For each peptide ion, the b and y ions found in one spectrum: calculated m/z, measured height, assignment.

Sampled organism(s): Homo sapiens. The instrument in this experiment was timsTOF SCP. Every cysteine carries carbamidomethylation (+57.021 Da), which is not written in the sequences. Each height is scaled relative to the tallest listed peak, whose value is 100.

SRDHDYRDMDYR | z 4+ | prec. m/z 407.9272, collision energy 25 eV
306.130|63 (b5^2)
338.182|93 (y2)
359.167|28 (b3)
453.209|100 (y3)
496.226|31 (b4)
509.724|41 (y7^2)
523.226|32 (b8^2)
567.238|70 (y8^2)
611.253|42 (b5)
646.260|42 (b10^2)
693.281|82 (y10^2)
699.277|36 (y5)
774.317|9 (b6)

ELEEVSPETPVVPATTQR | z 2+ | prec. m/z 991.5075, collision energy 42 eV
372.177|76 (b3)
404.225|100 (y3)
501.219|47 (b4)
576.310|57 (y5)
600.288|52 (b5)
673.363|99 (y6)
687.320|29 (b6)
913.415|13 (b8)
968.552|45 (y9)
1069.600|55 (y10)

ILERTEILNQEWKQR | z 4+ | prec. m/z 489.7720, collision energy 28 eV
216.140|74 (y3^2)
303.178|100 (y2)
371.708|88 (b6^2)
373.701|32 (y5^2)
431.272|60 (y3)
494.752|64 (y7^2)
551.294|35 (y8^2)
617.352|49 (y4)
672.357|27 (y10^2)
742.409|59 (b6)
746.394|51 (y5)
763.404|29 (b12^2)
855.493|38 (b7)
874.453|23 (y6)
891.481|35 (b14^2)
988.496|55 (y7)

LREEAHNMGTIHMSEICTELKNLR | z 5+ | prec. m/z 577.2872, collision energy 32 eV
265.674|43 (y4^2)
270.192|37 (b2)
288.203|29 (y2)
300.161|29 (b5^2)
368.690|47 (b6^2)
399.235|40 (b3)
402.246|41 (y3)
425.712|46 (b7^2)
491.232|46 (b8^2)
517.277|15 (y8^2)
519.743|67 (b9^2)
528.278|53 (b4)
530.341|100 (y4)
570.267|82 (b10^2)
573.819|27 (y9^2)
599.315|25 (b5)
626.809|22 (b11^2)
638.340|24 (y10^2)
643.425|29 (y5)
681.856|49 (y11^2)
695.338|37 (b12^2)
736.374|39 (b6)
747.376|40 (y12^2)
760.858|11 (b13^2)
772.468|19 (y6)
850.417|5 (b7)
868.896|62 (b15^2)
872.448|20 (y14^2)
873.515|33 (y7)
981.457|27 (b8)
1033.546|15 (y8)

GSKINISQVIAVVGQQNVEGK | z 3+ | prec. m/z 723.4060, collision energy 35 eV
204.134|50 (y2)
273.156|20 (b3)
333.177|68 (y3)
350.703|59 (b7^2)
386.240|14 (b4)
414.732|36 (b8^2)
430.217|50 (y8^2)
432.245|29 (y4)
464.267|45 (b9^2)
479.751|54 (y9^2)
500.283|24 (b5)
520.809|100 (b10^2)
529.285|54 (y10^2)
546.288|38 (y5)
556.327|54 (b11^2)
605.861|100 (b12^2)
613.367|13 (b6)
621.346|52 (y12^2)
655.396|37 (b13^2)
674.347|25 (y6)
683.906|49 (b14^2)
700.399|44 (b7)
802.405|31 (y7)
828.457|66 (b8)
859.427|66 (y8)
927.526|33 (b9)
958.495|46 (y9)
1011.553|16 (b20^2)
1040.610|50 (b10)
1056.095|16 (y20^2)
1057.564|30 (y10)
1111.647|33 (b11)
1128.601|41 (y11)
1210.715|24 (b12)
1241.685|22 (y12)
1309.784|13 (b13)

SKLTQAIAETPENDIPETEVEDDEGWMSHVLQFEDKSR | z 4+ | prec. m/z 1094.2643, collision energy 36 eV
262.151|43 (y2)
390.246|27 (y3)
505.273|24 (y4)
511.767|43 (y8^2)
522.290|42 (b10^2)
558.325|32 (b5)
570.817|43 (b11^2)
629.362|13 (b6)
629.831|41 (y10^2)
634.315|6 (y5)
635.338|38 (b12^2)
692.359|37 (b13^2)
738.867|16 (y12^2)
742.446|29 (b7)
749.873|59 (b14^2)
781.384|34 (y6)
806.415|100 (b15^2)
813.483|6 (b8)
909.442|20 (y7)
942.525|47 (b9)
969.986|32 (b18^2)
1022.527|24 (y8)
1043.573|20 (b10)
1104.487|31 (y18^2)
1269.066|39 (y21^2)
1382.114|24 (y23^2)

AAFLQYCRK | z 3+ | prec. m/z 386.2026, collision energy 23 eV
303.214|26 (y2)
434.229|100 (y6^2)
463.245|25 (y3)
507.763|87 (y7^2)
626.308|61 (y4)
754.366|22 (y5)
867.451|38 (y6)

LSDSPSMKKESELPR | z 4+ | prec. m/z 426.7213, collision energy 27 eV
272.172|64 (y2)
385.256|85 (y3)
429.738|46 (y7^2)
493.785|100 (y8^2)
514.298|73 (y4)
601.330|71 (y5)
602.821|90 (y10^2)
651.348|77 (y11^2)
694.864|76 (y12^2)
730.373|73 (y6)
858.468|66 (y7)
986.563|65 (y8)
1117.603|41 (y9)
1204.635|23 (y10)

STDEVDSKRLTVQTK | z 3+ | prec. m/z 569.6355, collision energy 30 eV
248.160|48 (y2)
304.114|75 (b3)
376.219|36 (y3)
433.157|41 (b4)
530.827|45 (y9^2)
588.341|37 (y10^2)
637.875|20 (y11^2)
702.396|34 (y12^2)
759.910|100 (y13^2)
810.434|46 (y14^2)

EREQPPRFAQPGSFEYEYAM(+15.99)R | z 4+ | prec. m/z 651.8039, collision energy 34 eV
286.151|32 (b2)
322.154|10 (y2)
393.191|35 (y3)
415.194|62 (b3)
447.233|89 (b7^2)
543.252|60 (b4)
556.255|56 (y4)
556.286|49 (b9^2)
620.315|73 (b10^2)
640.305|57 (b5)
668.841|83 (b11^2)
685.297|10 (y5)
697.352|92 (b12^2)
737.358|89 (b6)
740.868|100 (b13^2)
814.402|68 (b14^2)
848.361|55 (y6)
878.924|92 (b15^2)
977.403|62 (y7)
1124.472|47 (y8)

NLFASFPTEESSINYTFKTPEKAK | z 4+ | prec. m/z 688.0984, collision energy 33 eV
228.134|17 (b2)
346.245|68 (y3)
375.203|38 (b3)
446.240|19 (b4)
475.287|35 (y4)
525.303|43 (y9^2)
533.272|48 (b5)
572.340|100 (y5)
673.388|68 (y6)
680.340|45 (b6)
720.398|46 (y12^2)
763.914|44 (y13^2)
801.483|61 (y7)
807.430|70 (y14^2)
871.952|48 (y15^2)
936.473|71 (y16^2)
948.551|28 (y8)
986.997|49 (y17^2)
1035.523|59 (y18^2)
1049.599|30 (y9)
1109.057|17 (y19^2)

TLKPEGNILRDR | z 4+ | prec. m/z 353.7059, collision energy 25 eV
393.733|60 (y6^2)
422.243|100 (y7^2)
446.247|19 (y3)
486.765|26 (y8^2)
535.291|71 (y9^2)
559.331|44 (y4)
786.458|47 (y6)
843.480|50 (y7)

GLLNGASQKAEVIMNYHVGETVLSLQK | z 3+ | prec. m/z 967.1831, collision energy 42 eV
284.197|75 (b3)
388.255|12 (y3)
475.287|85 (y4)
526.298|44 (b6)
584.820|70 (b12^2)
588.372|48 (y5)
605.843|64 (y11^2)
687.375|98 (y12^2)
788.488|11 (y7)
869.484|52 (b9)
974.552|12 (y9)
1056.531|100 (b20^2)
1069.564|52 (b11)
1073.620|43 (y10)
1281.716|32 (b13)

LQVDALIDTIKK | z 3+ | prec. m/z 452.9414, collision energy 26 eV
242.150|66 (b2)
275.208|44 (y2)
415.771|67 (y7^2)
456.245|49 (b4)
489.340|19 (y4)
527.282|79 (b5)
558.337|100 (y10^2)
604.366|50 (y5)
717.451|65 (y6)
830.535|43 (y7)
901.572|60 (y8)